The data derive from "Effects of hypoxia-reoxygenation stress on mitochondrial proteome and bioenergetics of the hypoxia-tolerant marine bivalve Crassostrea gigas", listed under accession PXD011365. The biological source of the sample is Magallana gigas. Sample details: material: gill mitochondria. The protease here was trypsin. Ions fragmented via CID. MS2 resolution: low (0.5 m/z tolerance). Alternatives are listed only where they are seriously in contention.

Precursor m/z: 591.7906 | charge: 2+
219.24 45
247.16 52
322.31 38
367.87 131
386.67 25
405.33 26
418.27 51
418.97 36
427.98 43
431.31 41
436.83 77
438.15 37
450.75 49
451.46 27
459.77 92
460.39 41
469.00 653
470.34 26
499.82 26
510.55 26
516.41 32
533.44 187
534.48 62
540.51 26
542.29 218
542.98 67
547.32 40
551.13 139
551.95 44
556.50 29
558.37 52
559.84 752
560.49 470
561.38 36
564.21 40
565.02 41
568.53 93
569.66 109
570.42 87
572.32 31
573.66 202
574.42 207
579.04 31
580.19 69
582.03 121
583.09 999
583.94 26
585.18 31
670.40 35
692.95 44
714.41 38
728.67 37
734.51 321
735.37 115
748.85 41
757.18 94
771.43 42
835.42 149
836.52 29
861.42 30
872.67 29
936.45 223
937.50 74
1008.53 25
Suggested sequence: VFTTHQM[Oxidation]FR
Estimated confidence: 0.99
Chemical formula: C53H79N15O14S
Theoretical neutral mass: 1181.5652 Da
Mass error: +1.3 ppm
Bond coverage: 7 of 8
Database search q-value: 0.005
Order taken from the database: H5-Q6
Identified fragments:
219.24: a(2)+
247.16: b(2)+
322.31: y(2)+
367.87: y(5)++
459.77: y(7)-H2O++
469.00: y(7)++ or y(3)+
533.44: y(8)-H2O++
542.29: y(8)++
580.19: y(4)-NH3+
583.09: precursor-H2O++
714.41: b(6)+
734.51: y(5)+
735.37: y(5)+ isotope
835.42: y(6)+
836.52: y(6)+ isotope
861.42: b(7)+
936.45: y(7)+
937.50: y(7)+ isotope
1008.53: b(8)+